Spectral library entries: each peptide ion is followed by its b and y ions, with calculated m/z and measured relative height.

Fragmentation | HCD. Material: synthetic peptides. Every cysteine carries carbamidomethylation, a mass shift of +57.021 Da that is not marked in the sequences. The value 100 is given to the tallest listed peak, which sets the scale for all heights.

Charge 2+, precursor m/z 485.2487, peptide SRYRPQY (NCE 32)
182.081=34 [y1]
244.140=22 [b2]
282.156=12 [b4²⁺]
330.682=21 [b5²⁺]
394.712=24 [b6²⁺]
407.193=43 [y3]
563.305=35 [b4]
660.358=16 [b5]
726.357=100 [y5]

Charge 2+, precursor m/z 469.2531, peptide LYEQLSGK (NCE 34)
147.113=11 [y1]
204.134=26 [y2]
277.155=19 [b2]
291.166=78 [y3]
404.250=46 [y4]
406.197=2 [b3]
412.711=2 [y7²⁺]
532.309=25 [y5]
534.256=5 [b4]
661.352=100 [y6]
824.415=61 [y7]

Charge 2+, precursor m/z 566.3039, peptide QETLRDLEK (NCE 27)
147.113=100 [y1]
258.108=25 [b2]
276.155=25 [y2]
389.239=75 [y3]
493.251=50 [b8²⁺]
743.368=50 [b6]
874.499=75 [y7]
985.495=100 [b8]
1003.542=25 [y8]

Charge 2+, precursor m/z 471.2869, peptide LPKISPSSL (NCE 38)
132.102=100 [y1]
211.144=18 [b2]
219.134=73 [y2]
270.181=7 [b5²⁺]
306.166=7 [y3]
318.708=4 [b6²⁺]
339.239=47 [b3]
362.224=2 [b7²⁺]
403.219=37 [y4]
405.740=3 [b8²⁺]
414.745=3 [y8²⁺]
452.323=30 [b4]
490.251=22 [y5]
539.355=34 [b5]
603.335=2 [y6]
636.408=4 [b6]
723.440=9 [b7]
731.430=12 [y7]
810.472=13 [b8]
828.483=33 [y8]

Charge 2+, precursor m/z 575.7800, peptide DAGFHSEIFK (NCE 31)
147.113=95 [y1]
187.071=45 [b2]
244.093=64 [b3]
294.181=83 [y2]
372.651=2 [b7²⁺]
380.703=76 [y6²⁺]
391.161=6 [b4]
407.265=19 [y3]
429.193=3 [b8²⁺]
454.237=33 [y7²⁺]
482.748=100 [y8²⁺]
518.267=85 [y9²⁺]
528.220=31 [b5]
536.308=10 [y4]
615.252=16 [b6]
623.340=75 [y5]
744.295=70 [b7]
760.399=91 [y6]
857.379=72 [b8]
907.467=14 [y7]
964.489=37 [y8]
1004.447=23 [b9]
1035.526=1 [y9]

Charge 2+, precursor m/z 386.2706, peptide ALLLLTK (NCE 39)
147.113=43 [y1]
185.128=34 [b2]
248.160=100 [y2]
298.213=4 [b3]
361.245=40 [y3]
474.329=21 [y4]
587.413=14 [y5]